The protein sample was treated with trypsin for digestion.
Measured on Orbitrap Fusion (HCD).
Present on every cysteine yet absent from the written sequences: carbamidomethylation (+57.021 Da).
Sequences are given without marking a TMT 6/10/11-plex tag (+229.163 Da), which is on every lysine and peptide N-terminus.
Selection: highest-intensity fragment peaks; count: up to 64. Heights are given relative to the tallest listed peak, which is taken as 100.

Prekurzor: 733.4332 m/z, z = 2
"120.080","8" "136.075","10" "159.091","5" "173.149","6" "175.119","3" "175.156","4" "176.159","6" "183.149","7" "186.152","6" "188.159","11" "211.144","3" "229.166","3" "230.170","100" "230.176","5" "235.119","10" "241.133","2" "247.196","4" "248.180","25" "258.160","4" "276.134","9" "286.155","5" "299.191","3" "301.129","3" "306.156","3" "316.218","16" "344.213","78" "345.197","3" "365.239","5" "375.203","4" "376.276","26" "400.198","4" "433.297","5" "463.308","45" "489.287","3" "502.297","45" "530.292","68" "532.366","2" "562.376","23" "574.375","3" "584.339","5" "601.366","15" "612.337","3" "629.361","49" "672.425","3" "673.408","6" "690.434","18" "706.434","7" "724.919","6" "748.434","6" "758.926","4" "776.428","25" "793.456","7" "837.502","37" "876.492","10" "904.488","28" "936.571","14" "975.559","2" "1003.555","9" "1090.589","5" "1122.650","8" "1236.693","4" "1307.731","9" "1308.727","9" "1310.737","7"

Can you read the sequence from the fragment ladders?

Charge 2+ and m/z 733.4332 put the neutral mass of the precursor at 1464.852 Da.

Stepping through the y ions from the C-terminus, beginning from water plus a proton (19.018):
y1 376.276: +357.258 = K(+229.16)
y2 463.308: +87.032 = S
y3 562.376: +99.068 = V
y4 690.434: +128.058 = Q
y5 837.502: +147.068 = F
y6 936.571: +99.069 = V
y7 1122.650: +186.079 = W
The whole peptide (MH+) lies 343.21 above the last y ion, matching N with the terminal +229.16

b fragments, read from the N-terminus, starting with one proton (1.007):
b1 344.213: +343.206 = N with the terminal +229.16
b2 530.292: +186.079 = W
b3 629.361: +99.069 = V
b4 776.428: +147.067 = F
b5 904.488: +128.060 = Q
b6 1003.555: +99.067 = V
b7 1090.589: +87.034 = S
The gap from the last b ion to the whole peptide (MH+, less water) is 357.26, which corresponds to K(+229.16)

The spectrum matches NWVFQVSK, whose calculated mass is 1464.849 Da.

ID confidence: 99%
Assigned peaks: 120.080 is Imm-F | 159.091 is Imm-W | 230.170 is cleaved tag | 258.160 is internal-WV-CO | 276.134 is internal-FQ | 286.155 is internal-WV | 316.218 is a1 | 344.213 is b1 | 375.203 is internal-VFQ | 376.276 is y1 | 463.308 is y2 | 502.297 is a2 | 530.292 is b2 | 562.376 is y3 | 601.366 is a3 | 612.337 is b3-NH3 | 629.361 is b3 | 672.425 is y4-H2O | 673.408 is y4-NH3 | 690.434 is y4 | 724.919 is precursor-NH3(2+) | 748.434 is a4 | 776.428 is b4 | 837.502 is y5 | 876.492 is a5 | 904.488 is b5 | 936.571 is y6 | 975.559 is a6 | 1003.555 is b6 | 1090.589 is b7 | 1122.650 is y7